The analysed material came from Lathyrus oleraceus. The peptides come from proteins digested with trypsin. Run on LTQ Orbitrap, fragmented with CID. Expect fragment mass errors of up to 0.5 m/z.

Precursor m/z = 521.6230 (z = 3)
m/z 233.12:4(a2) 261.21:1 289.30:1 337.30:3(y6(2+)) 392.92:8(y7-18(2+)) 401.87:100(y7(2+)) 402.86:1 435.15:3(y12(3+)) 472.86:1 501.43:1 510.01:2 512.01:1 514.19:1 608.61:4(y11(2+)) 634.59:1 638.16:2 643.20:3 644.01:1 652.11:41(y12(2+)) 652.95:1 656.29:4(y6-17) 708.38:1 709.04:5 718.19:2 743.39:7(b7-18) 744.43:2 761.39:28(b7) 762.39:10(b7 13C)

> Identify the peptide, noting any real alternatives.
1. FLSGLKDERVEAAK, secure

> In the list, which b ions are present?
b7.